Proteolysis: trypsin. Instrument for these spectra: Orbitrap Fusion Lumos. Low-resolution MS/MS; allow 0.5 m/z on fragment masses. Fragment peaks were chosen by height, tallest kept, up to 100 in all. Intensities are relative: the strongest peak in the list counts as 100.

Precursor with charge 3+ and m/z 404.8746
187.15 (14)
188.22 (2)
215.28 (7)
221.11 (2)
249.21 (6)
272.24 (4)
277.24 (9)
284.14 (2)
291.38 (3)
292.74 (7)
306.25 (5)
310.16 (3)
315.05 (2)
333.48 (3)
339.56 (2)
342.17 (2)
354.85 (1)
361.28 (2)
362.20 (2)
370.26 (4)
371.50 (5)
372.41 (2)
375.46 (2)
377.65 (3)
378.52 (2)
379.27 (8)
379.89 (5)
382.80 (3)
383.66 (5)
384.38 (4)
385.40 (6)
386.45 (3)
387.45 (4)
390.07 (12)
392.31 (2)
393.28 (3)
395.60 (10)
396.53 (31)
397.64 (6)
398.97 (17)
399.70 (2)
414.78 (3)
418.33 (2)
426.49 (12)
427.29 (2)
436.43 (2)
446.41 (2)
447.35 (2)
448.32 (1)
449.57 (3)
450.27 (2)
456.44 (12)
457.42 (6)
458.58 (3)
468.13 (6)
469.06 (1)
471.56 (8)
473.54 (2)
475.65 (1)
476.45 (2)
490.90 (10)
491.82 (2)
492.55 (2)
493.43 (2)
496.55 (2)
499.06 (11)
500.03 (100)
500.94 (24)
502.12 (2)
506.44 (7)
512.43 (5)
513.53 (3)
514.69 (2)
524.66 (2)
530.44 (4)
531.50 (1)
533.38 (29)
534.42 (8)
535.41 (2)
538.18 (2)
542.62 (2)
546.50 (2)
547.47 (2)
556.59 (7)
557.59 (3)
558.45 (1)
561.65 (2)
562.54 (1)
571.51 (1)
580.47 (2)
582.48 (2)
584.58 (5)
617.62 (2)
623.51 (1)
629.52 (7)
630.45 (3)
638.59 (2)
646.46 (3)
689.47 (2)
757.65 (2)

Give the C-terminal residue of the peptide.
It is lysine (K).

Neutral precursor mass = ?
That works out to 1211.602 Da: (m/z − 1.00728) × 3.

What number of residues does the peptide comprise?
Residue count: 10.

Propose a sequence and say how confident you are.
TLM(+15.99)SFAVHYK [99%]

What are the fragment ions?
187.15: a2 | 310.16: y2 | 362.20: b3 | 398.97: precursor-H2O^3 | 426.49: y7^2 | 447.35: y3 | 490.90: y8-H2O^2 | 500.03: y8^2

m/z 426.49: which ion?
The peak at m/z 426.49 comes from y7^2, that is, the last 7 residues (SFAVHYK), charge 2+.

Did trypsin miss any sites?
No.